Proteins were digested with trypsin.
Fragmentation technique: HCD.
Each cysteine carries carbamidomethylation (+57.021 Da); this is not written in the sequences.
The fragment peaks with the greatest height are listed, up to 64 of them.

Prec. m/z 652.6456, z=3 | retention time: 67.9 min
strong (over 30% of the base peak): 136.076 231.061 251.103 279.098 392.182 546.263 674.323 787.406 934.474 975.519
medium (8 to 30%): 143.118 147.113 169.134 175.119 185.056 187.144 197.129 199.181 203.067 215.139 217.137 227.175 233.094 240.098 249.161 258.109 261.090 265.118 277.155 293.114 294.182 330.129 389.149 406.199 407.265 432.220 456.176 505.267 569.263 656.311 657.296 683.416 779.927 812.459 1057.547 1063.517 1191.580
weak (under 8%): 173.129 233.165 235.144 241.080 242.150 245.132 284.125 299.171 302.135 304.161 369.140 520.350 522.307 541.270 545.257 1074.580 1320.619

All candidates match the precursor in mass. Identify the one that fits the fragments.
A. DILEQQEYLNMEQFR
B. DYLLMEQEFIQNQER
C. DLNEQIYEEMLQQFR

Answer: B

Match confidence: very strong, 99%
Ions assigned: y1 (175.12) | y2 (304.16) | y3 (432.22) | y4 (546.26) | y5 (674.32) | y6 (787.41) | y7 (934.47) | y8 (1063.52) | y9 (1191.58) | y10 (1320.62) | b2 (279.10) | b3 (392.18) | b4 (505.27) | y5-H2O (656.31) | y5-NH3 (657.30) | b2-H2O (261.09) | a2 (251.10) | internal LL-CO (199.18) | internal LM-CO (217.14) | internal LL (227.18) | internal EQ-H2O (240.10) | internal IQ (242.15) | internal LM (245.13) | internal YL-CO (249.16) | internal EQ (258.11) | internal YL (277.16) | internal MEQ (389.15) | immonium Y (136.08)
Probable co-eluting peptide: DDVYEYIIFK [z=2] - y1 (147.11) | b2 (231.06) | y2 (294.18) | b3 (330.13) | y3 (407.27) | y4 (520.35) | y5 (683.42) | y6 (812.46) | y7 (975.52)